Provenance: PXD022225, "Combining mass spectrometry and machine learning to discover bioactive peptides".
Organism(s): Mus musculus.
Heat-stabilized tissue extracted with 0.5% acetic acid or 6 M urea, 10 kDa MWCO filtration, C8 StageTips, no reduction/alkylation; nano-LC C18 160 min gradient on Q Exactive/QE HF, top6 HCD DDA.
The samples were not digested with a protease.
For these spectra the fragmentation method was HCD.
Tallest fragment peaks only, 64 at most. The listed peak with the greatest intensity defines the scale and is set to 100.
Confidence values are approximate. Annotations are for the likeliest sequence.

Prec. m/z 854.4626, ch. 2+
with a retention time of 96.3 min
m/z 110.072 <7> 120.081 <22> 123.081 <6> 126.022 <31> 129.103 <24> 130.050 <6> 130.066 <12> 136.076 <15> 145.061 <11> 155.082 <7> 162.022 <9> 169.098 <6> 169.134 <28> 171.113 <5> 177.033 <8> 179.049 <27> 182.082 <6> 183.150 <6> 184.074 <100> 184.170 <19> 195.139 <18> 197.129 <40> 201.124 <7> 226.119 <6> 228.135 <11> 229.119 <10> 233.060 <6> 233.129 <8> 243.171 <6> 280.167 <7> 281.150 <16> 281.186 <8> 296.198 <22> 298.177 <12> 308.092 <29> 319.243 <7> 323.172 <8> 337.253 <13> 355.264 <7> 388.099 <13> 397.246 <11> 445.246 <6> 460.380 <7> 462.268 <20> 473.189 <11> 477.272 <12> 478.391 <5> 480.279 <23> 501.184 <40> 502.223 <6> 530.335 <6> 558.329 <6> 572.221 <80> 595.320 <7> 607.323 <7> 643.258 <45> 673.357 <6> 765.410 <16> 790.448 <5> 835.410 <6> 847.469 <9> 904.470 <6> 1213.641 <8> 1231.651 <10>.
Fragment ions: immonium Y (136.076) | a2 (169.134) | y1 (182.082) | b2 (197.129) | y2 (281.150) | b3 (296.198) | b4 (397.246) | y4 (477.272) | b8 (790.448) | b9 (847.469) | b12-H2O (1213.641) | b12 (1231.651)
Leading candidate: VPVTPPQAGPWTPVVY
Certainty: 99%
Runners-up: n/a
Calculated mass: 1706.9032 Da
Share of listed intensity explained: 19%
Bond coverage: 8 of 15
Neutral mass: 1706.911 Da
Stretches of unproven order: V1-P2, P5-A8, P10-T12, P13-V14